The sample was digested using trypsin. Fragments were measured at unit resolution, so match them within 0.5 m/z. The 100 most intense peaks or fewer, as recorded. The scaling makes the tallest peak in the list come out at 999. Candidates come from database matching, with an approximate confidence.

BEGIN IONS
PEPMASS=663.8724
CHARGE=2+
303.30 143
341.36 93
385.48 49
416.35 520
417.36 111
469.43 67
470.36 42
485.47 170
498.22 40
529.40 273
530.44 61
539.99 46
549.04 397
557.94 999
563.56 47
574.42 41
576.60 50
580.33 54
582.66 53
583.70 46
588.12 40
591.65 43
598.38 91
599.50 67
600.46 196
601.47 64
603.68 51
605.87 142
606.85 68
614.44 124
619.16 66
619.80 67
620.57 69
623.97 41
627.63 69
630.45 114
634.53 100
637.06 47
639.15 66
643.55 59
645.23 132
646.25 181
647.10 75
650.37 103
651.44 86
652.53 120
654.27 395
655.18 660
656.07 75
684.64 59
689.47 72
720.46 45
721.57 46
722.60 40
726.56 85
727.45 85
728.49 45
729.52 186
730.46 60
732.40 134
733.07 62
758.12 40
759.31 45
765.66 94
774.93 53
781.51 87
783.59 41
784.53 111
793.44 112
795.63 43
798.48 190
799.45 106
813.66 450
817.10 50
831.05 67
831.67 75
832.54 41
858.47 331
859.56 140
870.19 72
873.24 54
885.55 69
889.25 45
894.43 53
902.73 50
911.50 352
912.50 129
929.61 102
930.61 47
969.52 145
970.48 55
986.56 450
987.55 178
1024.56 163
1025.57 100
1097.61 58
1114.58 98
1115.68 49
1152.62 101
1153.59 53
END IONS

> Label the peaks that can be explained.
  303.30 y2
  341.36 b3
  416.35 y3
  417.36 y3 isotope
  469.43 b5
  529.40 y4
  530.44 y4 isotope
  549.04 y10-H2O++
  557.94 y10++
  580.33 b6-H2O
  598.38 b6
  600.46 y5
  601.47 y5 isotope
  614.44 y11++
  655.18 precursor-H2O++
  727.45 b7
  728.49 b7 isotope
  729.52 y6
  730.46 y6 isotope
  781.51 b8-NH3
  798.48 b8
  799.45 b8 isotope
  858.47 y7
  859.56 y7 isotope
  894.43 b9-NH3
  911.50 b9
  929.61 y8
  930.61 y8 isotope
  969.52 y9-NH3
  970.48 y9-NH3 isotope
  986.56 y9
  987.55 y9 isotope
  1024.56 b10
  1025.57 b10 isotope
  1097.61 y10-NH3
  1114.58 y10
  1115.68 y10 isotope
  1152.62 b11
  1153.59 b11 isotope

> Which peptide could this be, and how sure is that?
#1 VLQGAEEAILQR [0.99]

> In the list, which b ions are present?
b3, b5, b6, b7, b8, b9, b10 and b11.